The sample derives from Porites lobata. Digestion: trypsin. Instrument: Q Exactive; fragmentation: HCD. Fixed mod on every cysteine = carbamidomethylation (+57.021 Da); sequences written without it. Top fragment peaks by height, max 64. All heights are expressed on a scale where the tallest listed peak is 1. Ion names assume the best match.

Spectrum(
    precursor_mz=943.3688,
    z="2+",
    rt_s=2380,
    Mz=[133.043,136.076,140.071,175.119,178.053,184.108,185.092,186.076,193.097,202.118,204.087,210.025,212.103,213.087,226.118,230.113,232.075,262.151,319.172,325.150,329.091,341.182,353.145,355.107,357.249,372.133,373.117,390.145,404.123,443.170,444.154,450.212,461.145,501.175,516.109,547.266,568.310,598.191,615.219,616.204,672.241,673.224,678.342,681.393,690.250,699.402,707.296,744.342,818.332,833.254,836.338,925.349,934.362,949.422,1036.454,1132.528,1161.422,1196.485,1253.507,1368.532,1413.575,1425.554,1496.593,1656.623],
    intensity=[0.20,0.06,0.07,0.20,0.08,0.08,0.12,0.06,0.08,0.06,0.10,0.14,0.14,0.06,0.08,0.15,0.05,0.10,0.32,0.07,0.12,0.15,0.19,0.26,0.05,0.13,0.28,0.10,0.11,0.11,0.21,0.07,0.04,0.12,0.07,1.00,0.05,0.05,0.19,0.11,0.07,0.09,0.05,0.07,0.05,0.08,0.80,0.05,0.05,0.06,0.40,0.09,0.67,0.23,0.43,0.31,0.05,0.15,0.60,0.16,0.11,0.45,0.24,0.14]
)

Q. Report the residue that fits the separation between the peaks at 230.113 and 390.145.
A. Gap of 160.032 observed, consistent with residue mass 160.031 for cysteine (C) with carbamidomethylation.

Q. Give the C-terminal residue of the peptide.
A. It is arginine (R).

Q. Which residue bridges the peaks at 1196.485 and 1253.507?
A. Here the gap is 57.022, a match for glycine (G) with its residue mass of 57.021.

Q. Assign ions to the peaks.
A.
547.266,y5
707.296,y6
934.362,precursor-H2O²⁺
1253.507,y11
1425.554,y13
1036.454,y9
836.338,y7
319.172,y3
373.117,b3-NH3
1496.593,y14
949.422,y8
444.154,b4-NH3
175.119,y1
133.043,Imm-C(cam)
615.219,b6-H2O
1368.532,y12
1196.485,y10
230.113,b2
1656.623,y15
212.103,b2-H2O
372.133,b3-H2O
501.175,b5-NH3
443.170,b4-H2O
404.123,internal-CAGN[+0.9840]
616.204,b6-NH3
262.151,y2
390.145,b3
673.224,b7-NH3
672.241,b7-H2O
450.212,y4
833.254,b8-NH3
202.118,a2
213.087,b2-NH3
690.250,b7
232.075,internal-CA
1161.422,b11-H2O
818.332,y7-H2O

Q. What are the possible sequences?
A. {"QTCAGN[+0.9840]GCSLECPMGSR": "high, 99%"}

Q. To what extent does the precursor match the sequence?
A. The theoretical m/z is 943.3684, which gives an error of +0.4 ppm.

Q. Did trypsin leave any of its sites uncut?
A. Zero.